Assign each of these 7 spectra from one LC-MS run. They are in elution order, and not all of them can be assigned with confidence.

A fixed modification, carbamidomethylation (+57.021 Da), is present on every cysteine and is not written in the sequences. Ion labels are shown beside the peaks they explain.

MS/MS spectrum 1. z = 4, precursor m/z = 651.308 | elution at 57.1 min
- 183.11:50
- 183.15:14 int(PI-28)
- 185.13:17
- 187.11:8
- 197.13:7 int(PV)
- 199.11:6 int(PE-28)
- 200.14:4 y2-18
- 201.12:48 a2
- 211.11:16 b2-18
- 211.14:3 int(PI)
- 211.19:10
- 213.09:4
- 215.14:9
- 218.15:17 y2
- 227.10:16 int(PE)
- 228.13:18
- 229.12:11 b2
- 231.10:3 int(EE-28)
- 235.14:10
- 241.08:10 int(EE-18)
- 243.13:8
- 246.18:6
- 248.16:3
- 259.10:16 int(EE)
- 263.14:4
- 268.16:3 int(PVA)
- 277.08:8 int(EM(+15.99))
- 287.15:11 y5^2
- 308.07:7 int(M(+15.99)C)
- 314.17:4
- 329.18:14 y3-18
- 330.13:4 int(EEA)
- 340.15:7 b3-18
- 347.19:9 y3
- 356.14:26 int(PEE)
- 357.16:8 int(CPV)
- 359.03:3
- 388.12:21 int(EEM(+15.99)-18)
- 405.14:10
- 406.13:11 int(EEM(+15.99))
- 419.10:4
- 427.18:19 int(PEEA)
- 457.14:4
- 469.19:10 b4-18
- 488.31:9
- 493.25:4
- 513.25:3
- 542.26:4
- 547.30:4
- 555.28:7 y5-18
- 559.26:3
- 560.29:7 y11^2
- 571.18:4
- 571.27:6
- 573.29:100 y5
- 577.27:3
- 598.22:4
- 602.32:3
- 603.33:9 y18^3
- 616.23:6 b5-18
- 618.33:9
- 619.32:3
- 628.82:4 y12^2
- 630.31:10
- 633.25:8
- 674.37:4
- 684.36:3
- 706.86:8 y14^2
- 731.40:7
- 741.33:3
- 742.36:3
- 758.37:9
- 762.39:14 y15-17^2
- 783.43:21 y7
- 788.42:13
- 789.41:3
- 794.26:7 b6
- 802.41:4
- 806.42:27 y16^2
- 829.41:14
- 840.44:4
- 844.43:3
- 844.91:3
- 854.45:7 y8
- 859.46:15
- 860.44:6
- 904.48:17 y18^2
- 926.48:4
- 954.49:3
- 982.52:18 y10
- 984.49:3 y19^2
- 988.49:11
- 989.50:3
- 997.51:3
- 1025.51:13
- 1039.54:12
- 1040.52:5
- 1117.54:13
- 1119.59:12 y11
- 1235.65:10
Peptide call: EVEEM(+15.99)CPVAQGVHHGAAPIPEEAK picked at isotope +1
Conf.: very high
Formula: C110H173N31O38S2

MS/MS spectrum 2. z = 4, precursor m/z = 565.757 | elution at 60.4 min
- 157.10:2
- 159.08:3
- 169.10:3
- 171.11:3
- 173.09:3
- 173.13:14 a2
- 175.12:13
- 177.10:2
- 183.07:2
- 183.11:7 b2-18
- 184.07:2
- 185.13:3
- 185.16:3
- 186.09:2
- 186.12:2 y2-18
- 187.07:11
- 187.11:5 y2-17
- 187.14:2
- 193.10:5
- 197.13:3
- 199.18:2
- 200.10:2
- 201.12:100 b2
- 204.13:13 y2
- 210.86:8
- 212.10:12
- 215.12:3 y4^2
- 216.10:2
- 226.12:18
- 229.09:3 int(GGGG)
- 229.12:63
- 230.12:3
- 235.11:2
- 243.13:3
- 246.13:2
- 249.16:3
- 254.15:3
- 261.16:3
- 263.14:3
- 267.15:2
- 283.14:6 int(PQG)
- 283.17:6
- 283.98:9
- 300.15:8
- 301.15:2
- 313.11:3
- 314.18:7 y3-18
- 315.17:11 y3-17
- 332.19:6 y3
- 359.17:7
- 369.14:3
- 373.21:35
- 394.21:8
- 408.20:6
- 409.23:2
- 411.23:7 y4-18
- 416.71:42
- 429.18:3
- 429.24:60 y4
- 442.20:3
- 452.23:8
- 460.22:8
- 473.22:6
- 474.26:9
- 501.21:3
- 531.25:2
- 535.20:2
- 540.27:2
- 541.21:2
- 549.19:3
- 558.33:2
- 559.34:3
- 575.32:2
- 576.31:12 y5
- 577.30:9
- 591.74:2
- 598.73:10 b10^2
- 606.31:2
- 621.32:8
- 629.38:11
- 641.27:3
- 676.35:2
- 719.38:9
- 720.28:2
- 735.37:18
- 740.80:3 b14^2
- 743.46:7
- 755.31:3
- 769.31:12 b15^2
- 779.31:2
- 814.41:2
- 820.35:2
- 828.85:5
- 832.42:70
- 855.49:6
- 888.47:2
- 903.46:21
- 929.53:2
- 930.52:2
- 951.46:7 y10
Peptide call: VTGCNTEHHCIGGGGFFPQGK
Conf.: very high
Formula: C96H142N30O30S2

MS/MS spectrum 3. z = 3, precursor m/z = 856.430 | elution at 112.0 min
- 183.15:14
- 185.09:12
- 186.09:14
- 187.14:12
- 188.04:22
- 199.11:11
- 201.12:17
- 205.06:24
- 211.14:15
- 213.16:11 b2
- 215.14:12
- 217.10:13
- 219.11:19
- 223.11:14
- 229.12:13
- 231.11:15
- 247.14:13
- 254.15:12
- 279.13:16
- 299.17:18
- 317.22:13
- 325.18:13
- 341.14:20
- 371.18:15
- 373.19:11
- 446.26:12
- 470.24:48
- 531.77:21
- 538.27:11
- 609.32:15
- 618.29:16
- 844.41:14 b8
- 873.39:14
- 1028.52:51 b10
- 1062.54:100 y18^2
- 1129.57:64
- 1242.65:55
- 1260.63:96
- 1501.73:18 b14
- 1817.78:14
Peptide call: IVNDFAPSAIATWDWNINDKM(+15.99)K picked at isotope +2
Conf.: very low
Also possible: TIAEKDSNNEVHYITRLADSYK [very low]; IVNDFAP(+15.99)SAIATWDWNINDKMK picked at isotope +2 [very low]

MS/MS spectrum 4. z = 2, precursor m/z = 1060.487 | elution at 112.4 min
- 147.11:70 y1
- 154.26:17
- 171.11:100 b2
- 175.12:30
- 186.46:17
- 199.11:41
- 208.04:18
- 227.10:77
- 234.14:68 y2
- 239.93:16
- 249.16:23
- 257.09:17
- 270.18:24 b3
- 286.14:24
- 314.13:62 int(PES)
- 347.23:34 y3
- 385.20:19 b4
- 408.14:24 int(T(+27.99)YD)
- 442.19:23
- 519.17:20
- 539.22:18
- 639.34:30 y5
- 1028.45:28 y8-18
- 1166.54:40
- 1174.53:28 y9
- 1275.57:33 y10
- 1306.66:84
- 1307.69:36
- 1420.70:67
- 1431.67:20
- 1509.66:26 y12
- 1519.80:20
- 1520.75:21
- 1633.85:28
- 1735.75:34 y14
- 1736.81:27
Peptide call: GIVDPESFTQT(+27.99)YDEYISK
Conf.: moderate

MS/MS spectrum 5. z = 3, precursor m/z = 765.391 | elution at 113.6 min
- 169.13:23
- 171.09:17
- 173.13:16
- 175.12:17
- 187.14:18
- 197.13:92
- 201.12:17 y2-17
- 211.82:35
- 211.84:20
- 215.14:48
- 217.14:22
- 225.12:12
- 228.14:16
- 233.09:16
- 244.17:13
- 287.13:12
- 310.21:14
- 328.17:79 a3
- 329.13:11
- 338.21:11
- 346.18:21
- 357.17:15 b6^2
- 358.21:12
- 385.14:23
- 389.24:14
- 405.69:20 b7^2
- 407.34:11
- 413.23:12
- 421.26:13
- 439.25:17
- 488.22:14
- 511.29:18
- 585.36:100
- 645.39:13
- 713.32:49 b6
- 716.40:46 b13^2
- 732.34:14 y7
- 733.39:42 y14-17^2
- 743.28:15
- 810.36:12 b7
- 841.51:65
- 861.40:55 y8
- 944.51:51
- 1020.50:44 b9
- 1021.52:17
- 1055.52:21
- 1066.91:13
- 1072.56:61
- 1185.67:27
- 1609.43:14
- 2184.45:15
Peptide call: FAHDELPPLLNAIEIDNDGAK picked at isotope +2
Conf.: high
Formula: C102H158N26O34

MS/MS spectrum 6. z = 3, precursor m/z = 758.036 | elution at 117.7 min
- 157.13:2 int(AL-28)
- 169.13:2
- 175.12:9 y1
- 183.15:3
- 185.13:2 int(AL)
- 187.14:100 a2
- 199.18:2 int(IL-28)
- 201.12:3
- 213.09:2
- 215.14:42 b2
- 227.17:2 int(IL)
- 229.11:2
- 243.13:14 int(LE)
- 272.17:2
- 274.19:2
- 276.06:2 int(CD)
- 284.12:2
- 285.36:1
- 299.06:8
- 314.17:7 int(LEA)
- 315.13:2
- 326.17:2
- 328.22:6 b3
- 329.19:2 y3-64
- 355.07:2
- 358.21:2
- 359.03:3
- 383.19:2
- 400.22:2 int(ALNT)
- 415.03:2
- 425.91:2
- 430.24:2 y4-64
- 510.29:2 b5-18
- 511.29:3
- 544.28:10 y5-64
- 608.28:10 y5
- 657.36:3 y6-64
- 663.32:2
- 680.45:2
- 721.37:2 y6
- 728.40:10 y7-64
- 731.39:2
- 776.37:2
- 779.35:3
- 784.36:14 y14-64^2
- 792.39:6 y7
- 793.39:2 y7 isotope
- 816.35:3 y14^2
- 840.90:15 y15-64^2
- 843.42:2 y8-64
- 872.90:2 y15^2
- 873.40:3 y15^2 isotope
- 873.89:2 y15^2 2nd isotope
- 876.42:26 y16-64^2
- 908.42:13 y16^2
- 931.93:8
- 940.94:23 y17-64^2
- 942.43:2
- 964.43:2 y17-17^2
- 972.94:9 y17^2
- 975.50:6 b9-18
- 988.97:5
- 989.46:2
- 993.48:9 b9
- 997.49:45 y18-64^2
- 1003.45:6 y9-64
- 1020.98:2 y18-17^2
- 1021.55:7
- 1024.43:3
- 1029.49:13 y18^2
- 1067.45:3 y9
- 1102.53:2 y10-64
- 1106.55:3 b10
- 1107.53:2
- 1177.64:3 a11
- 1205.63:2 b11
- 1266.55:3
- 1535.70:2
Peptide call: TILEALNTDLVCDAINTAM(+15.99)R with a sodium ion in place of a proton (+21.982 Da); the site is not settled
Conf.: high

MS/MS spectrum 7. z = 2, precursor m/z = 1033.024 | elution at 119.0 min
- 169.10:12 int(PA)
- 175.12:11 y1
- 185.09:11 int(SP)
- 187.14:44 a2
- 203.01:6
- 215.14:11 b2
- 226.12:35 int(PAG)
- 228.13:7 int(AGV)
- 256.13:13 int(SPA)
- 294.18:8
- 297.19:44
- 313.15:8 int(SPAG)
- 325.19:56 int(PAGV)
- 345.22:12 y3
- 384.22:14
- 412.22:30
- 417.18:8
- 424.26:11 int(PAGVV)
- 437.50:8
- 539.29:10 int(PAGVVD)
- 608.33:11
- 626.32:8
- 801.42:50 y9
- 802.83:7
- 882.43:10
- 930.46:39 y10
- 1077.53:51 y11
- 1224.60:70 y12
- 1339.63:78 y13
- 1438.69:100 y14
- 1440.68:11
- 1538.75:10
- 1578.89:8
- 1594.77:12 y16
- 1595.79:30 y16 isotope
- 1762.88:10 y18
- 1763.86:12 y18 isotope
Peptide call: TISPAGVVDFFEGGAAAEAVR picked at isotope +1
Conf.: very high
Formula: C92H142N24O30

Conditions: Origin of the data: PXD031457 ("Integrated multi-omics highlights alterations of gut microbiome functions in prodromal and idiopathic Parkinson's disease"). Conditions of this sample: organism: human gut metagenome; material: feces. The peptides result from digestion with trypsin. Instrument = Q Exactive HF.